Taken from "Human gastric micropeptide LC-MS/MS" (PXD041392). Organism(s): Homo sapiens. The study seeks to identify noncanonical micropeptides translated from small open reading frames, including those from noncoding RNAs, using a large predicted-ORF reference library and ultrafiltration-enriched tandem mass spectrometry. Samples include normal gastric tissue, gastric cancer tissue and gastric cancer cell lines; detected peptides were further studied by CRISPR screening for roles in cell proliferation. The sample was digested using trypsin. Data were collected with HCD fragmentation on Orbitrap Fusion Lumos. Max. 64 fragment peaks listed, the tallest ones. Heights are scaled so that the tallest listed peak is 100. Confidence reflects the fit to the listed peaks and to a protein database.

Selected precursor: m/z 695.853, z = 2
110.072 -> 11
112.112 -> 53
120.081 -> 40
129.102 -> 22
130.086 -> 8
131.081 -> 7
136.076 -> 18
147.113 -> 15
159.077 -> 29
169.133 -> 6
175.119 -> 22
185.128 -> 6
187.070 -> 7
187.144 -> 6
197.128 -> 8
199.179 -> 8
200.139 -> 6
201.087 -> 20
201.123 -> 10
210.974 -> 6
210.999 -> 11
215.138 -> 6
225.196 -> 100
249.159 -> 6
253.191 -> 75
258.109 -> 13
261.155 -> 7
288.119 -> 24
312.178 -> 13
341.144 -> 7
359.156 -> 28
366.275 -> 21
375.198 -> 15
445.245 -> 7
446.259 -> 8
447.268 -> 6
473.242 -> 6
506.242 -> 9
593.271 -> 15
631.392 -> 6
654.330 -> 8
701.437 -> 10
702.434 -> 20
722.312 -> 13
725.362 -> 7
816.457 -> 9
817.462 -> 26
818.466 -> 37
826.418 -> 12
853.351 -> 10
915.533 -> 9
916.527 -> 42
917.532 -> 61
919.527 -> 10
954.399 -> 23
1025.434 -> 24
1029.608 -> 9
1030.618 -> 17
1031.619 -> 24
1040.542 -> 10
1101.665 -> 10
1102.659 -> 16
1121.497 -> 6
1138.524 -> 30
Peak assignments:
  147.113 y1 +K
  261.155 y3 +GG
  375.198 y4 +N
  506.242 y5 +M
  593.271 y6 +S
  722.312 y7 +E
  853.351 y8 +M
  954.399 y9 +T
  1025.434 y10 +A
  1138.524 y11 +L
  253.191 b2 +[+26.0157]-LL
  366.275 b3 +L
  129.102 y1-H2O
  130.086 y1-NH3
  1121.497 y11-NH3
  112.112 a1
  225.196 a2
Peptide matches: {"[+26.0157]-LLLATMESMNGGK": 0.75, "something unlisted": 0.25}
Neutral mass: 1389.691 Da